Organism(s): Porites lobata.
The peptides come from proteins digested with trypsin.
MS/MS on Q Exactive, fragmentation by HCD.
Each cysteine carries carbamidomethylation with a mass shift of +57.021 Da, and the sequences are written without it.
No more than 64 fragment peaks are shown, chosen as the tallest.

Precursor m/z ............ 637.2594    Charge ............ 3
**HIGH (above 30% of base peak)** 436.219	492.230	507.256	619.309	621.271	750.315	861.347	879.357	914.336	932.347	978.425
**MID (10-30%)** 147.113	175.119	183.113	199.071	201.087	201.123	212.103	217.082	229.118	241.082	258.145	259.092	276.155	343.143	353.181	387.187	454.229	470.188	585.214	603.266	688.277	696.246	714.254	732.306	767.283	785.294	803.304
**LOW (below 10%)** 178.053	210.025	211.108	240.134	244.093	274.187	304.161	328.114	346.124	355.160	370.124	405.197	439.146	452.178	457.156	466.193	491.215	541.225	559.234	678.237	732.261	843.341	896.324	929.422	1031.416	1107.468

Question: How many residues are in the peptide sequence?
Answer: 16 residues long.

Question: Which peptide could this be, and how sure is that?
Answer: EDKDDEAEVEEESEEK
Estimated probability: 99%

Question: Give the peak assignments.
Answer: {"147.113": "y1", "201.087": "internal EA", "201.123": "internal EV-CO", "211.108": "internal EV-H2O", "217.082": "a2", "229.118": "internal EV", "241.082": "internal EE-H2O", "258.145": "y2-H2O", "259.092": "internal EE", "276.155": "y2", "328.114": "internal EES-H2O", "346.124": "internal EES", "355.160": "b3-H2O", "387.187": "y3-H2O", "405.197": "y3", "470.188": "b4-H2O", "492.230": "y4", "585.214": "b5-H2O", "603.266": "y5-H2O", "621.271": "y5", "714.254": "b6-H2O", "732.261": "b6", "732.306": "y6-H2O", "750.315": "y6", "785.294": "b7-H2O", "803.304": "b7", "861.347": "y7-H2O", "879.357": "y7", "914.336": "b8-H2O", "932.347": "b8", "978.425": "y8", "1031.416": "b9", "1107.468": "y9"}